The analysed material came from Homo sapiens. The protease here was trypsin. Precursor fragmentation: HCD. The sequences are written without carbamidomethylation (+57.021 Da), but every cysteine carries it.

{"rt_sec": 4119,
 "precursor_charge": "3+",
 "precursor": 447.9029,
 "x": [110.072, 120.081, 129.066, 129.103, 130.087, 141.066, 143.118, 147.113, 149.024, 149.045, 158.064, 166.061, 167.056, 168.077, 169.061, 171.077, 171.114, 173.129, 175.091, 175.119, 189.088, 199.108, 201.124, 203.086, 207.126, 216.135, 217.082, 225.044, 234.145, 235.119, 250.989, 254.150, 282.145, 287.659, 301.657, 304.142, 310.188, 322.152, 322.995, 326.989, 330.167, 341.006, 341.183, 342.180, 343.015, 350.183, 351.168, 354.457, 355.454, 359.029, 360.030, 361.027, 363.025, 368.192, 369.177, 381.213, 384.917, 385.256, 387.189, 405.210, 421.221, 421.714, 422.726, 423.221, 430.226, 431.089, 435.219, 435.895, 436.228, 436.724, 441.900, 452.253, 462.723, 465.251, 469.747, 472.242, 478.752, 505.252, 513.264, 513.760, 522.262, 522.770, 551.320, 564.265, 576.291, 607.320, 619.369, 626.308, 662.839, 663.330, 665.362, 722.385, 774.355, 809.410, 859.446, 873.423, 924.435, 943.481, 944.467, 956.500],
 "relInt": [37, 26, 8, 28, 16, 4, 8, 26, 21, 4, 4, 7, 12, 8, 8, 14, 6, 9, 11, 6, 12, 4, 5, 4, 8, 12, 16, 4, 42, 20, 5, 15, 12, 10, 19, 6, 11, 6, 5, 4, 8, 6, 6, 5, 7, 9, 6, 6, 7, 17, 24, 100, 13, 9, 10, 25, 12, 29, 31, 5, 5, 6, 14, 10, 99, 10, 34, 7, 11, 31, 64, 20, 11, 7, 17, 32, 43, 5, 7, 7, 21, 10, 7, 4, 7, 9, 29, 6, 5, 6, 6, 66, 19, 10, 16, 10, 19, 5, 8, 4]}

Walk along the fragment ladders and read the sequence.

Precursor neutral mass is 1340.687 Da (m/z 447.9029, charge state 3+).

Take water plus a proton (19.018) as the start and read the y series from the C-terminus:
y1 147.113: +128.095 = K
y2 234.145: +87.032 = S
y3 381.213: +147.068 = F
y4 452.253: +71.040 = A
y5 551.320: +99.067 = V
y6 665.362: +114.042 = N
y7 722.385: +57.023 = G
y8 859.446: +137.061 = H
y9 956.500: +97.054 = P
Last y ion to whole peptide (MH+): 385.19 = a gap of unknown composition

Partial sequence: (385.19 Da)PHGNVAFSK.

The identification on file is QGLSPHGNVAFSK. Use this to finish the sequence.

- QGLS: calculated 385.196, observed 385.19
Total: 1340.684 Da calculated, 1340.687 Da from the precursor.

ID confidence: 0.99
Marked peaks: 147.113 (y1+); 234.145 (y2+); 381.213 (y3+); 452.253 (y4+); 551.320 (y5+); 665.362 (y6+); 722.385 (y7+); 859.446 (y8+); 430.226 (y8++); 956.500 (y9+); 478.752 (y9++); 607.320 (y12++); 129.103 (y1-H2O+); 130.087 (y1-NH3+); 216.135 (y2-H2O+); 421.221 (y8-H2O++); 421.714 (y8-NH3++); 469.747 (y9-H2O++); 513.264 (y10-H2O++); 513.760 (y10-NH3++); 168.077 (b2-H2O+); 169.061 (b2-NH3+); 282.145 (b3-NH3+); 368.192 (b4-H2O+); 369.177 (b4-NH3+); 465.251 (b5-H2O+); 301.657 (b6-H2O++); 330.167 (b7-H2O++); 774.355 (b8-NH3+); 387.189 (b8-H2O++); 873.423 (b9-NH3+); 436.724 (b9-H2O++); 943.481 (b10-H2O+); 944.467 (b10-NH3+); 472.242 (b10-H2O++); 441.900 (p-H2O+++); 143.118 (GL-CO internal); 171.114 (GL internal); 173.129 (LS-CO internal); 201.124 (LS internal); 207.126 (PH-CO internal); 235.119 (PH internal); 304.142 (SPH-H2O internal); 322.152 (SPH internal); 342.180 (GNVA internal); 505.252 (PHGNV internal); 576.291 (PHGNVA internal); 110.072 (immonium H); 120.081 (immonium F)